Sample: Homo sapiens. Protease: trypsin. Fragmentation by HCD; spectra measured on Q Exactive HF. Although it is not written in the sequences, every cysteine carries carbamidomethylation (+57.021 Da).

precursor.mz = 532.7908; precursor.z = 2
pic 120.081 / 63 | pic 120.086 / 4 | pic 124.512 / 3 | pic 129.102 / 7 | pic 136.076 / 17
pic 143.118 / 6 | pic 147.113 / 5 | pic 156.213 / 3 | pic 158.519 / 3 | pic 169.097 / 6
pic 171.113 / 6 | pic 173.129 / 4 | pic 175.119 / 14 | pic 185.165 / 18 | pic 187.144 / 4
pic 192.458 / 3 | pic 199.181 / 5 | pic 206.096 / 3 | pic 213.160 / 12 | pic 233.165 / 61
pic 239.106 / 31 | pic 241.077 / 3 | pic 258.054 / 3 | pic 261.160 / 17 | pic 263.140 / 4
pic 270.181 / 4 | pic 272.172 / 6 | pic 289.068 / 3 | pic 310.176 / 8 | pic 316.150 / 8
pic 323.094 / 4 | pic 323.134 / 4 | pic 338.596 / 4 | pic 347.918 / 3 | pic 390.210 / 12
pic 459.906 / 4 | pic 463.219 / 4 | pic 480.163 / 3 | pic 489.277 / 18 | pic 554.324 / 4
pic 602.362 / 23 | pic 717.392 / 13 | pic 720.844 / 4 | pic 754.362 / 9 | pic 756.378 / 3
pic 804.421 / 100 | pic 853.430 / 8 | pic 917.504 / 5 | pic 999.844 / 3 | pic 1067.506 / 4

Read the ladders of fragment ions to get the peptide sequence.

The neutral mass of the precursor (m/z 532.7908, 2+) is 1063.567 Da.

y ions: C-terminus first, starting mass water plus a proton (19.018):
y1 175.119: +156.101 = R
y 390.210: +215.091 = a gap, perhaps N + T, or Q + S
y 489.277: +99.067 = V
y 602.362: +113.085 = L/I
y 717.392: +115.030 = D
y 804.421: +87.029 = S
y 917.504: +113.083 = L/I
Last y ion to whole peptide (MH+): 147.07 = F

From a start of one proton (1.007), the b ions read from the N-terminal end:
b2 261.160: +260.153 = a gap, perhaps F + L/I
b4 463.219: +202.059 = a gap, perhaps A + M, or D + S

Result: FLSDLV<gap 215.091>R, incomplete where a mass is shown. L stands for leucine or isoleucine, which have the same mass.

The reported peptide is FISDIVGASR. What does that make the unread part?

215.091 = GAS (calculated 215.091)
The whole peptide comes to 1063.566 Da, against 1063.567 measured.

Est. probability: 99%
Peak labels:
- imm(F), 120.081
- y_1, 175.119
- int. IV-CO, 185.165
- int. IV, 213.160
- a_2, 233.165
- b_2, 261.160
- int. IVG, 270.181
- int. ISD, 316.150
- y_4, 390.210
- b_4, 463.219
- y_5, 489.277
- y_6, 602.362
- y_7, 717.392
- y_8, 804.421
- y_9, 917.504